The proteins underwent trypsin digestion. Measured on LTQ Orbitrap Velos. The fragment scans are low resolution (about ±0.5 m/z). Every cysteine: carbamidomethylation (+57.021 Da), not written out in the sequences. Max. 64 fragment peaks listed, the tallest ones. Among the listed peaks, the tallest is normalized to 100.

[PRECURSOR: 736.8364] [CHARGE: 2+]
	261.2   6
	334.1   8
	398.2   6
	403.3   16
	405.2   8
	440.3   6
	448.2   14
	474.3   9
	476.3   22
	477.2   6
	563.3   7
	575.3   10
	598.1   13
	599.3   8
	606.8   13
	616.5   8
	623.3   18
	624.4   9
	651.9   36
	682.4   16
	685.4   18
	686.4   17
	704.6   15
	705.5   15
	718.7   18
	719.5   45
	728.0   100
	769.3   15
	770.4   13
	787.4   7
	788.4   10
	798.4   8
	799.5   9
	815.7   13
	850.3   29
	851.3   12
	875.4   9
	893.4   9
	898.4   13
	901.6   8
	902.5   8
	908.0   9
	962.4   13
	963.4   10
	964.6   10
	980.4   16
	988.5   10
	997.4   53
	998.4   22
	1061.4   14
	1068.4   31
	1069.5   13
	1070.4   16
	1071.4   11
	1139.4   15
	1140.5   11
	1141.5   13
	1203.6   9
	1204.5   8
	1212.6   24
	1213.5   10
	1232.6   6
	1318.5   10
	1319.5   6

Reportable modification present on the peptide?
Yes, report oxidation on M12 and a heavy SILAC label on K13.

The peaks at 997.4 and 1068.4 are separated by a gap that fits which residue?
The distance between the peaks is 71.0, which fits the residue mass of alanine (A), 71.0.

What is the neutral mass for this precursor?
The expression (m/z − 1.00728) × 2 evaluates to 1471.658 Da.

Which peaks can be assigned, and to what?
403.3 y3+ | 474.3 y4+ | 575.3 y5+ | 850.3 y7+ | 997.4 y8+ | 1068.4 y9+ | 1139.4 y10+ | 651.9 y11++ | 334.1 b3+ | 405.2 b4+ | 476.3 b5+ | 623.3 b6+ | 898.4 b8+ | 1070.4 b10+ | 1318.5 b12+ | 980.4 y8-NH3+ | 448.2 a5+ | 728.0 prec-H2O++ | 477.2 b5+ isotope | 624.4 b6+ isotope | 851.3 y7+ isotope | 998.4 y8+ isotope | 1069.5 y9+ isotope | 1071.4 b10+ isotope | 1140.5 y10+ isotope | 1319.5 b12+ isotope

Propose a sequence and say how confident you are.
GLYAAFDCTATM(+15.99)K(+8.01), probability 99%

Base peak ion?
You are looking at prec-H2O++ at m/z 728.0, which corresponds to the whole peptide after loss of water.

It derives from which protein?
Pyruvate carboxylase, mitochondrial (PC, P11498), residues 843 to 855.

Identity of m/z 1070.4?
m/z 1070.4 represents b10+, namely the first 10 residues (GLYAAFDCTA), charge 1+.